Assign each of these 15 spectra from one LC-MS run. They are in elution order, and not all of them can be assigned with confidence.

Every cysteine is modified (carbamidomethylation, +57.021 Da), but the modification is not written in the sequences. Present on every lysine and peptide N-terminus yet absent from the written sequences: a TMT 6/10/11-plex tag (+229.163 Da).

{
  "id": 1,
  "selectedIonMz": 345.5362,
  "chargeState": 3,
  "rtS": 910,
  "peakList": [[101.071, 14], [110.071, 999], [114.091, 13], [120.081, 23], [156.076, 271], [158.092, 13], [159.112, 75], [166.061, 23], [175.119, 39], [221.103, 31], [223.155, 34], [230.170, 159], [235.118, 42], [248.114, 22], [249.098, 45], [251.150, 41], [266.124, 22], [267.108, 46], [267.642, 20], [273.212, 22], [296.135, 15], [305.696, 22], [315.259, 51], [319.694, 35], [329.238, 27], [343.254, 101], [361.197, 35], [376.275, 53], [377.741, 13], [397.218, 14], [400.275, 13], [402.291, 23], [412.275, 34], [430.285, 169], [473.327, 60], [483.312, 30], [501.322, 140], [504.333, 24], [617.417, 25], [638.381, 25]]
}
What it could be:
  ISAHLQH 95%
Theoretical neutral mass: 1033.5872 Da
Mass error: -0.4 ppm
Species: Homo sapiens
Cleavage: one end was not made by the enzyme
Peaks accounted for: {"y1 +H": 156.076, "y3 +LQ": 397.218, "y4^2 +H": 267.642, "b1 +I": 343.254, "b2 +S": 430.285, "b3 +A": 501.322, "b4 +H": 638.381, "b4^2": 319.694, "y2-H2O": 266.124, "y2-NH3": 267.108, "b2-H2O": 412.275, "b3-H2O": 483.312, "a1": 315.259, "a2": 402.291, "a3": 473.327, "int(HL-CO)": 223.155, "int(HL)": 251.150, "int(SAH)": 296.135, "Imm-Q": 101.071, "Imm-H": 110.071, "intact tag": 230.170}

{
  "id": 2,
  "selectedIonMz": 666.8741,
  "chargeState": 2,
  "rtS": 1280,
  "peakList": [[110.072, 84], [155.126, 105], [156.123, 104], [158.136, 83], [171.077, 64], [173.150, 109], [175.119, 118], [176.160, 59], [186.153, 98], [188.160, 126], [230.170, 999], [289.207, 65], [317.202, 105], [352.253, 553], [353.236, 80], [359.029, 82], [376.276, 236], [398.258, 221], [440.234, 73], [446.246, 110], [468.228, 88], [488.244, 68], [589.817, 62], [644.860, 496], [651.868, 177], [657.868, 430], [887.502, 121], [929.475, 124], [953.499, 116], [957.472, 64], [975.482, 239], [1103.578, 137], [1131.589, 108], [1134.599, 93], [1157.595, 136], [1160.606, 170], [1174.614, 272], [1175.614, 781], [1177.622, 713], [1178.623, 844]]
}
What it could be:
  SETSTSLK and a sodium ion in place of a proton (+21.982 Da), position not fixed by the fragments 30%
  another sequence or form 70%
Peaks accounted for: {"y1 +K": 376.276, "b1 +S": 317.202, "b2 +E[+21.9819]": 468.228, "b7": 957.472, "a1": 289.207, "a2": 440.234, "a7": 929.475, "prec-H2O^2": 657.868, "intact tag": 230.170}

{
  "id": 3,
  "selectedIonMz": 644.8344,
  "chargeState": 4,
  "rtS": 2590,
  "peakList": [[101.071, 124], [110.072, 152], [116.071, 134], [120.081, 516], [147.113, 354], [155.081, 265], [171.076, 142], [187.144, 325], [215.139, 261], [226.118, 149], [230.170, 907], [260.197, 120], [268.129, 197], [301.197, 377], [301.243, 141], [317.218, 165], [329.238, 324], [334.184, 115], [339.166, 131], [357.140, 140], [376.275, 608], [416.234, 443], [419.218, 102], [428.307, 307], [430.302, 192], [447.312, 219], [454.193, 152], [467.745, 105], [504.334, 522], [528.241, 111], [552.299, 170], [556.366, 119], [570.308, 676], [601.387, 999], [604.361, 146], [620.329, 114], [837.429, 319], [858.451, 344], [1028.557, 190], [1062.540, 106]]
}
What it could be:
  GEPGPP[+15.9949]GPAGFAGPP[+15.9949]GADGQPGAK 35%
  another sequence or form 65%
Peaks accounted for: {"y1 +K": 376.275, "y2 +A": 447.312, "y3 +G": 504.334, "y4 +P": 601.387, "y4^2": 301.197, "y11^2": 620.329, "b2 +GE": 416.234, "b4 +PG": 570.308, "b7 +PP[+15.9949]G": 837.429, "b10 +PAG": 1062.540, "b4-H2O": 552.299, "int(PG)": 155.081, "int(P[+15.9949]G)": 171.076, "int(QP)": 226.118, "int(GPP[+15.9949])": 268.129, "int(P[+15.9949]GPA)": 339.166, "int(P[+15.9949]GAD)": 357.140, "int(PP[+15.9949]GAD)": 454.193, "Imm-Q": 101.071, "Imm-F": 120.081, "intact tag": 230.170}

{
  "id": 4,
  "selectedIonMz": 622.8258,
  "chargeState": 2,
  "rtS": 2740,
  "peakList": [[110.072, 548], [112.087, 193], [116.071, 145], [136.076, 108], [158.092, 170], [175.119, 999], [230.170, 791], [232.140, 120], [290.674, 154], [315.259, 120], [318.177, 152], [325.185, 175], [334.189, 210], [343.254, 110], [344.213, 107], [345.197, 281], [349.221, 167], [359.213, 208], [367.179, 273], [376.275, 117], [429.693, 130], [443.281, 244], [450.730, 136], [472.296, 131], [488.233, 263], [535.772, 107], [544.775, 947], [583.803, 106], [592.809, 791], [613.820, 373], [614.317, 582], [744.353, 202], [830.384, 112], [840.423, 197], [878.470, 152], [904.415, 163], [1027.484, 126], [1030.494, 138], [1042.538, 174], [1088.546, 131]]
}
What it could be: no reliable match

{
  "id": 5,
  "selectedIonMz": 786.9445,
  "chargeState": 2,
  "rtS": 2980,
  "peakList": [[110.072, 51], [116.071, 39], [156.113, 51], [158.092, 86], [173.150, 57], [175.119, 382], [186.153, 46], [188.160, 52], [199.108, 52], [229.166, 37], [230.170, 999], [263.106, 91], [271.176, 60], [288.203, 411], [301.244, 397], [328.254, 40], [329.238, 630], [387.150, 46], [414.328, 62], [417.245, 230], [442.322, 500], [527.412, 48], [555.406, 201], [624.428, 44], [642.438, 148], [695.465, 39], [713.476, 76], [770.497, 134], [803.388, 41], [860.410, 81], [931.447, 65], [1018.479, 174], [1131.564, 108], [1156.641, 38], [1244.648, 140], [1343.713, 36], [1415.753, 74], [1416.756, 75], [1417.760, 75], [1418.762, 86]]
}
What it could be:
  VLISAGPSSDEIR 99%
Theoretical neutral mass: 1571.8722 Da
Mass error: +1.4 ppm
Species: Homo sapiens
Cleavage: one end was not made by the enzyme
Peaks accounted for: {"y1 +R": 175.119, "y2 +I": 288.203, "y3 +E": 417.245, "y7": 803.388, "y8 +G": 860.410, "y9 +A": 931.447, "y10 +S": 1018.479, "y11 +I": 1131.564, "y12 +L": 1244.648, "b1 +V": 329.238, "b2 +L": 442.322, "b3 +I": 555.406, "b4 +S": 642.438, "b5 +A": 713.476, "b6 +G": 770.497, "b10": 1156.641, "y1-NH3": 158.092, "y2-NH3": 271.176, "b4-H2O": 624.428, "b5-H2O": 695.465, "a1": 301.244, "a2": 414.328, "a3": 527.412, "int(PSSD)": 387.150, "intact tag": 230.170}

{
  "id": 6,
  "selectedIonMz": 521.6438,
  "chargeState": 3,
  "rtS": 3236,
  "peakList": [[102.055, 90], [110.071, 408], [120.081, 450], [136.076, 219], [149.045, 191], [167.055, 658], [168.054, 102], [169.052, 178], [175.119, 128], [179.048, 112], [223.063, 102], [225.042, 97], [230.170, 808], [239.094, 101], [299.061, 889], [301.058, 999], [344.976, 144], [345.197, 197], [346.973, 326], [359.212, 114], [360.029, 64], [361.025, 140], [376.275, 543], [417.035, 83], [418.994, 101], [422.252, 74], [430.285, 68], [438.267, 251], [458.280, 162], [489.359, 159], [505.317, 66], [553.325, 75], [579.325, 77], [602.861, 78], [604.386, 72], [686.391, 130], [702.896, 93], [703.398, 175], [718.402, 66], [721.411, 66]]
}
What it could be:
  EVRGSCRLK 60%
  another sequence or form 40%
Peaks accounted for: {"y1 +K": 376.275, "y2 +L": 489.359, "y7^2": 553.325, "y8^2 +V": 602.861, "b1 +E": 359.212, "b2 +V": 458.280, "a2": 430.285, "Imm-E": 102.055, "intact tag": 230.170}

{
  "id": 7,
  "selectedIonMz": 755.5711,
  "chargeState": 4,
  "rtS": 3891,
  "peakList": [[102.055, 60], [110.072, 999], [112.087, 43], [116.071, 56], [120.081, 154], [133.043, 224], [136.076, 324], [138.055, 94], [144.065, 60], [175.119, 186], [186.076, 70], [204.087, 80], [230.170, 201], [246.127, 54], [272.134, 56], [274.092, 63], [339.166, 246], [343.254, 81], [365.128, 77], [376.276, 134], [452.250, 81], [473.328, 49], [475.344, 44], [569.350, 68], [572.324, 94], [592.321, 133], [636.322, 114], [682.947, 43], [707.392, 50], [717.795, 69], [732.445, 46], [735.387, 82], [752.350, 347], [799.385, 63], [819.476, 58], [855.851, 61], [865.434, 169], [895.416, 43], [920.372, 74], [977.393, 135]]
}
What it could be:
  M[+15.9949]TTGYCIECDFEENHLCGFVNR, carrying a sodium ion in place of a proton (+21.982 Da) at an undetermined site 40%
  another sequence or form 60%
Peaks accounted for: {"y1 +R": 175.119, "y5": 592.321, "y6 +C": 752.350, "y7 +L": 865.434, "b4": 636.322, "b5 +Y": 799.385, "y2-NH3": 272.134, "b4-CH4SO": 572.324, "b5-CH4SO": 735.387, "b6-CH4SO": 895.416, "int(CGF)": 365.128, "Imm-E": 102.055, "Imm-H": 110.072, "Imm-R-NH3": 112.087, "Imm-F": 120.081, "Imm-C(cam)": 133.043, "Imm-Y": 136.076, "intact tag": 230.170}

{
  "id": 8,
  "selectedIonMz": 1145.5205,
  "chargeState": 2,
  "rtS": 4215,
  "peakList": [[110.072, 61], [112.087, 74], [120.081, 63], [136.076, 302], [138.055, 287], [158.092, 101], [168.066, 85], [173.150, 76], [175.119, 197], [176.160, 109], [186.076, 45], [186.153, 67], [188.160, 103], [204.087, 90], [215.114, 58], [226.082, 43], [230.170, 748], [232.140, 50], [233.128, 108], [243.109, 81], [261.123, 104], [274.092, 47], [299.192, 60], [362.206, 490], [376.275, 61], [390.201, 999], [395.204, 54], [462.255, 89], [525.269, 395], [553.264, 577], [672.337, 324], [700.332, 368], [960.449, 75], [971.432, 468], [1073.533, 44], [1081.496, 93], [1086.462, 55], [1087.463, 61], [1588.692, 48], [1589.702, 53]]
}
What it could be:
  CYFPYLEN[+0.9840]GYNQNYGR with an M+2 precursor 90%
Theoretical neutral mass: 2287.0207 Da
Peaks accounted for: {"y1 +R": 175.119, "y2 +G": 232.140, "y3 +Y": 395.204, "y8": 971.432, "y9 +N[+0.9840]": 1086.462, "y13": 1588.692, "b1 +C": 390.201, "b2 +Y": 553.264, "b3 +F": 700.332, "b5 +PY": 960.449, "b6 +L": 1073.533, "y1-NH3": 158.092, "y2-NH3": 215.114, "a1": 362.206, "a2": 525.269, "a3": 672.337, "int(PY-CO)": 233.128, "int(NQ)": 243.109, "int(PY)": 261.123, "Imm-R-NH3": 112.087, "Imm-F": 120.081, "Imm-Y": 136.076, "intact tag": 230.170, "y9 isotope": 1087.463, "y13 isotope": 1589.702}

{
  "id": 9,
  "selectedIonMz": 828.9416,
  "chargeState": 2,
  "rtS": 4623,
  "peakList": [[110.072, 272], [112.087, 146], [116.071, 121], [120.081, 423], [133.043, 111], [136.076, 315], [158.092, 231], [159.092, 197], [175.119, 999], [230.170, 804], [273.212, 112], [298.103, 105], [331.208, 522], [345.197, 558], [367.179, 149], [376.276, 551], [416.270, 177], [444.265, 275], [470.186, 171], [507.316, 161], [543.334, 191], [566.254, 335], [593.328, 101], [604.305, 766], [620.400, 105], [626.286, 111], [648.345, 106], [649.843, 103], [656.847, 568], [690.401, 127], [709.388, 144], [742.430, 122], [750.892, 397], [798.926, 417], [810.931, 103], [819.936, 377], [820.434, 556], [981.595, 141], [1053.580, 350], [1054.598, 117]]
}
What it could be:
  DVVFLLDGSEGVR + a sodium ion in place of a proton (+21.982 Da) (site open) 90%
Species: Homo sapiens
Peaks accounted for: {"y1 +R": 175.119, "y3 +GV": 331.208, "y6 +GSE": 604.305, "y12^2": 656.847, "b1 +D": 345.197, "b2 +V": 444.265, "b3 +V": 543.334, "b4 +F": 690.401, "b7 +LLD[+21.9819]": 1053.580, "y1-NH3": 158.092, "a2": 416.270, "prec-H2O^2": 819.936, "prec-NH3^2": 820.434, "Imm-R-NH3": 112.087, "Imm-F": 120.081, "intact tag": 230.170}

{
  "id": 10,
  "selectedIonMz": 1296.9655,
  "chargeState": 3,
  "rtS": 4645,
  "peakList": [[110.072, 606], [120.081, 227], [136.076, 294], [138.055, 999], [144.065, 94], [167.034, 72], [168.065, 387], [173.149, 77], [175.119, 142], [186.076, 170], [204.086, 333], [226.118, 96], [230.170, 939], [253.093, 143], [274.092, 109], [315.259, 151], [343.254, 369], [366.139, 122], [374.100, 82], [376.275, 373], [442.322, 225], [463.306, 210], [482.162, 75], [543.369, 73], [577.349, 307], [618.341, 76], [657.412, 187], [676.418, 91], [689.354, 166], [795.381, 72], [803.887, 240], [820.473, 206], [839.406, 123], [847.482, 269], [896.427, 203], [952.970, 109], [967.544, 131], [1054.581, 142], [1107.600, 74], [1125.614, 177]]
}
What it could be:
  IVTNYFSAHDNDANLQM[+15.9949]DIFLEEDGNVNSK with an M+1 precursor 98%
Theoretical neutral mass: 3886.8725 Da
Species: Homo sapiens
Peaks accounted for: {"y1 +K": 376.275, "y2 +S": 463.306, "y3 +N": 577.349, "y4 +V": 676.418, "y6 +GN": 847.482, "b1 +I": 343.254, "b2 +V": 442.322, "b3 +T": 543.369, "b4 +N": 657.412, "b5 +Y": 820.473, "b6 +F": 967.544, "b7 +S": 1054.581, "b8 +A": 1125.614, "b10^2 +HD": 689.354, "b12^2 +ND": 803.887, "b13^2 +A": 839.406, "b14^2 +N": 896.427, "b15^2 +L": 952.970, "b8-H2O": 1107.600, "b12-NH3^2": 795.381, "a1": 315.259, "int(HD)": 253.093, "int(HDND)": 482.162, "Imm-H": 110.072, "Imm-F": 120.081, "Imm-Y": 136.076, "intact tag": 230.170}

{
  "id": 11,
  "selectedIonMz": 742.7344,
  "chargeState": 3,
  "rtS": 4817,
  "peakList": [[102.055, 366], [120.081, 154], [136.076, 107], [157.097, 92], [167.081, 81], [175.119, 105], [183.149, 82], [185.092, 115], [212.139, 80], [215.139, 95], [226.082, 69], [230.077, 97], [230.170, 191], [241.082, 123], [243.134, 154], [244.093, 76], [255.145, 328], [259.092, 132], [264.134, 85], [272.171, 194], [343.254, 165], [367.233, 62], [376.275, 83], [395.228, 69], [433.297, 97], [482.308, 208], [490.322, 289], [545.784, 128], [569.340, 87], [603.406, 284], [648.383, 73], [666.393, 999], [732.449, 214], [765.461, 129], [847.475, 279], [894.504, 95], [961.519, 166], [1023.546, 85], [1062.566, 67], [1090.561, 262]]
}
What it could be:
  LFLEDNELEEVPSPLPR 99%
Theoretical neutral mass: 2225.1783 Da
Mass error: +1.4 ppm
Species: Homo sapiens
Cleavage: one end was not made by the enzyme
Peaks accounted for: {"y1 +R": 175.119, "y2 +P": 272.171, "y4 +PL": 482.308, "y5 +S": 569.340, "y6 +P": 666.393, "y7 +V": 765.461, "y8 +E": 894.504, "y9 +E": 1023.546, "b1 +L": 343.254, "b2 +F": 490.322, "b3 +L": 603.406, "b4 +E": 732.449, "b5 +D": 847.475, "b6 +N": 961.519, "b7 +E": 1090.561, "y2-NH3": 255.145, "y6-H2O": 648.383, "a7": 1062.566, "int(PS-CO)": 157.097, "int(PS-H2O)": 167.081, "int(PS)": 185.092, "int(LE-CO)": 215.139, "int(NE-H2O)": 226.082, "int(DN)": 230.077, "int(EE-H2O)": 241.082, "int(LE)": 243.134, "int(NE)": 244.093, "int(EE)": 259.092, "int(PSPL)": 395.228, "Imm-E": 102.055, "Imm-F": 120.081, "intact tag": 230.170}

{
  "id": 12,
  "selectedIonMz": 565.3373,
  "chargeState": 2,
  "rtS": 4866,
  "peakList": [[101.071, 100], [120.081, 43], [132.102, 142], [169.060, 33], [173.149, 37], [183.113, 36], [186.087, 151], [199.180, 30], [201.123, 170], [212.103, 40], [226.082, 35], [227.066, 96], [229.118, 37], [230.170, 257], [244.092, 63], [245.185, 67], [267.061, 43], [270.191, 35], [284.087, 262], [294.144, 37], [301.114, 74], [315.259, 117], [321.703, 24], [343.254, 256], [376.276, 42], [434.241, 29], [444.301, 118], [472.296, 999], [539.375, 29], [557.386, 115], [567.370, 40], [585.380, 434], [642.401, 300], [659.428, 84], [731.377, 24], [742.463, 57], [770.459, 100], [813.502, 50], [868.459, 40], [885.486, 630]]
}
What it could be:
  LEIGQDLI 99%
Theoretical neutral mass: 1128.6593 Da
Mass error: +0.6 ppm
Cleavage: one end was not made by the enzyme
Peaks accounted for: {"y1 +I": 132.102, "y2 +L": 245.185, "b1 +L": 343.254, "b2 +E": 472.296, "b3 +I": 585.380, "b4 +G": 642.401, "b5 +Q": 770.459, "b6 +D": 885.486, "b3-H2O": 567.370, "b6-NH3": 868.459, "a1": 315.259, "a2": 444.301, "a3": 557.386, "a5": 742.463, "int(GQ)": 186.087, "int(DL-CO)": 201.123, "int(DL)": 229.118, "int(QD)": 244.092, "int(GQD)": 301.114, "Imm-Q": 101.071, "intact tag": 230.170}

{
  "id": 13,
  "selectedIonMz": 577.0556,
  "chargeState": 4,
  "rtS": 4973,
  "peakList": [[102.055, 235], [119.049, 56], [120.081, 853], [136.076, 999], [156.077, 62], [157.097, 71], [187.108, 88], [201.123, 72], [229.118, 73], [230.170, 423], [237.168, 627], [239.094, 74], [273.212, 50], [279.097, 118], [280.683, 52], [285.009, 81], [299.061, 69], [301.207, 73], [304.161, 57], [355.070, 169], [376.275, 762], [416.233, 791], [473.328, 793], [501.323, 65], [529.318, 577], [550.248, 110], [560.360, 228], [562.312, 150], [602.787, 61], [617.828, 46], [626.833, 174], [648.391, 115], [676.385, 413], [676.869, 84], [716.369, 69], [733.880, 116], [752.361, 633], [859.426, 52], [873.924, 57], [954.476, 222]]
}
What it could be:
  ADLFYDVEALDLESPK and a sodium ion in place of a proton (+21.982 Da), position not fixed by the fragments 90%
Species: Homo sapiens
Peaks accounted for: {"y1 +K": 376.275, "y2 +P": 473.328, "y2^2": 237.168, "y3 +S": 560.360, "y3^2": 280.683, "y8^2": 562.312, "y9^2 +E": 626.833, "y11^2 +DV": 733.880, "b1 +A": 301.207, "b2 +D": 416.233, "b3 +L": 529.318, "b4 +F": 676.385, "b6 +YD": 954.476, "y9-H2O^2": 617.828, "a1": 273.212, "a3": 501.323, "a4": 648.391, "int(DL-CO)": 201.123, "int(DL)": 229.118, "int(YD)": 279.097, "Imm-E": 102.055, "Imm-F": 120.081, "Imm-Y": 136.076, "intact tag": 230.170}

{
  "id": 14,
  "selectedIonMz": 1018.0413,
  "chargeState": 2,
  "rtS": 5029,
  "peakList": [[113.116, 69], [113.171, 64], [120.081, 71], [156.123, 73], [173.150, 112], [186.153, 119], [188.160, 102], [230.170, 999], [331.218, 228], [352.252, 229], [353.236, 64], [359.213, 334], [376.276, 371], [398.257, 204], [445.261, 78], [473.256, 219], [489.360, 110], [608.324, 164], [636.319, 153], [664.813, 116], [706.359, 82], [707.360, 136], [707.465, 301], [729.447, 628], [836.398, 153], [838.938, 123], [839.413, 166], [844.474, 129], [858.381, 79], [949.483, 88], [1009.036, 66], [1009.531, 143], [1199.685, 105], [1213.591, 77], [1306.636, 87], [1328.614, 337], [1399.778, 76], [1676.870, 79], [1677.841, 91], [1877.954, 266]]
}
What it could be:
  ENYAELLEDAFLK, carrying a sodium ion in place of a proton (+21.982 Da) at an undetermined site 90%
Species: Homo sapiens
Peaks accounted for: {"y1 +K": 376.276, "y2 +L": 489.360, "y4 +AF": 707.465, "y5 +D[+21.9819]": 844.474, "y8 +LLE": 1199.685, "y12": 1676.870, "y12^2": 838.938, "b1 +E": 359.213, "b2 +N": 473.256, "b3 +Y": 636.319, "b4 +A": 707.360, "b5 +E": 836.398, "b6 +L": 949.483, "b9 +LED[+21.9819]": 1328.614, "a1": 331.218, "a2": 445.261, "a3": 608.324, "prec-H2O^2": 1009.036, "prec-NH3^2": 1009.531, "Imm-F": 120.081, "intact tag": 230.170}

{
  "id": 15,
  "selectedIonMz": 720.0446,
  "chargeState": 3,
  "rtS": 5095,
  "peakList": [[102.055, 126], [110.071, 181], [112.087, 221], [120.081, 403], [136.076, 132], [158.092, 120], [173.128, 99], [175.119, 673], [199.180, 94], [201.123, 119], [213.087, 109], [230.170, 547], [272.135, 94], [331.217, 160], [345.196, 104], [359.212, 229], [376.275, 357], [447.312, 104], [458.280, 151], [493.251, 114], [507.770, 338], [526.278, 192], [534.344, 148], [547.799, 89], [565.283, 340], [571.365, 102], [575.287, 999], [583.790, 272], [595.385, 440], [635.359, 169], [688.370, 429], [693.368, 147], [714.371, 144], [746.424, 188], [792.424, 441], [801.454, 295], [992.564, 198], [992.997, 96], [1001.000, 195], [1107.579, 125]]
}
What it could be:
  ETDLLLDDSLVSIFGNR with a sodium ion in place of a proton (+21.982 Da) (unlocalised) 90%
Species: Homo sapiens
Peaks accounted for: {"y1 +R": 175.119, "y4 +FGN": 493.251, "y6 +SI": 693.368, "y10^2": 565.283, "b1 +E": 359.212, "b3 +TD": 575.287, "b4 +L": 688.370, "b5 +L": 801.454, "y1-NH3": 158.092, "y2-NH3": 272.135, "a1": 331.217, "prec-NH3^3": 714.371, "int(SL-CO)": 173.128, "int(SL)": 201.123, "Imm-E": 102.055, "Imm-R-NH3": 112.087, "Imm-F": 120.081, "intact tag": 230.170}

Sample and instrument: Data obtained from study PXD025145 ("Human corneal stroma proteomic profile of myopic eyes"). Sample origin: Homo sapiens. Sample conditions: run type: fraction series; material: corneal stroma tissue (surgical lenticule); clinical group: myopia; tmt channels: low myopia (3 pools) and high myopia (3 pools); fraction: fraction 5. Digestion of the proteins employed trypsin. The fragmentation method was HCD, and the measurements were made on Q Exactive.